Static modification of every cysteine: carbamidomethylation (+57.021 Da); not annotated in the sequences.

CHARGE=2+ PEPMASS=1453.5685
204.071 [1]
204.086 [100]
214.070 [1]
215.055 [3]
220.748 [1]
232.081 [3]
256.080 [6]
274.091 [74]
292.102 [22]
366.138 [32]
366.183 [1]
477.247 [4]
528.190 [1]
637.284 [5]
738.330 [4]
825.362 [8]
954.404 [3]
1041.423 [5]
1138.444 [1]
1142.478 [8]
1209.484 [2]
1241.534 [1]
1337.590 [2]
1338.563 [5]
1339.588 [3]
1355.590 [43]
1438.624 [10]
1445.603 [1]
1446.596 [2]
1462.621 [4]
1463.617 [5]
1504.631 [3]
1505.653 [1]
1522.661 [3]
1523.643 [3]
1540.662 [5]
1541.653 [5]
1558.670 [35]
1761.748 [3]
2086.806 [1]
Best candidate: N[Glycan:HexNAc3Hex4NeuAc1]VTSESTCCVAK at M+2
Probability correct: 90%
Theoretical neutral mass: 2903.1305 Da | Intensity explained: 83% | Bond coverage: 10 of 11 | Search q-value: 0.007 | From protein: Glycoprotein hormones alpha chain (CGA, P01215) | Position in protein: 76-87 | Order taken from the database: C9-V10
Ion assignments:
ion	m/z
ox HexNAc	204.086
ox NeuAc-H2O	274.091
ox NeuAc	292.102
ox HexHexNAc	366.138
y(4)	477.247
ox Hex2HexNAc	528.190
y(5)	637.284
y(6)	738.330
y(7)	825.362
y(8)	954.404
y(9)	1041.423
b(10)	1138.444
y(10)	1142.478
b(11)	1209.484
y(11)	1241.534
Y0	1355.590
Y1	1558.670
Y2	1761.748

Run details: The sample is from Homo sapiens. Cleavage enzyme: trypsin. Instrument = Q Exactive; fragmentation = HCD.